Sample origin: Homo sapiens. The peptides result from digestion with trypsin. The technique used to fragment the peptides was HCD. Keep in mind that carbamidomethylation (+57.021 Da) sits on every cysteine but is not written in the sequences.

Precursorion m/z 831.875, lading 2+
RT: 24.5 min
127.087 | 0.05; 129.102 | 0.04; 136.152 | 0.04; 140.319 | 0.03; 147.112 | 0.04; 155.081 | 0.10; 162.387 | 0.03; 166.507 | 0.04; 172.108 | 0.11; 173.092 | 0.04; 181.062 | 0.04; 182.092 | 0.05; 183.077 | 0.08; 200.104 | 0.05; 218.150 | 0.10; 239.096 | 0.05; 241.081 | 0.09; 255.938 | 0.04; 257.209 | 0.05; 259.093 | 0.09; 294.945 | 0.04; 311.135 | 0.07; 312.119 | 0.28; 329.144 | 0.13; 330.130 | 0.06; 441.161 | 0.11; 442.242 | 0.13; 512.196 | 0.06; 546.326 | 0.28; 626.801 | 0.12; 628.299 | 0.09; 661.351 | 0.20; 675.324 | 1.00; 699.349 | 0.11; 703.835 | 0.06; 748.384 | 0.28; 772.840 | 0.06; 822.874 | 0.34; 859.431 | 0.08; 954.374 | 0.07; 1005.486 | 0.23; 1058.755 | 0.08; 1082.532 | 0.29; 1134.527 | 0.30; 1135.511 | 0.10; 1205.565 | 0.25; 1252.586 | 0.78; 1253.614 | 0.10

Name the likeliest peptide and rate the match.
QAEEAEEQSN[Deamidated]TNLAK 0.95

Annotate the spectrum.
147.112 is y1, 218.150 is y2, 546.326 is y5, 661.351 is y6, 748.384 is y7, 1005.486 is y9, 1134.527 is y10, 1205.565 is y11, 200.104 is b2, 329.144 is b3, 129.102 is y1-H2O, 182.092 is b2-H2O, 183.077 is b2-NH3, 311.135 is b3-H2O, 312.119 is b3-NH3, 441.161 is b4-NH3, 512.196 is b5-NH3, 172.108 is a2, 822.874 is parent-H2O 2+, 241.081 is int. EE-H2O, 259.093 is int. EE, 330.130 is int. AEE

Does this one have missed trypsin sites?
It has none.

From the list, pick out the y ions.
y1, y2, y5, y6, y7, y9, y10 and y11.

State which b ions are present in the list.
b2 and b3.

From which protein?
Myosin-2 (MYH2, Q9UKX2), residues 1887 to 1901.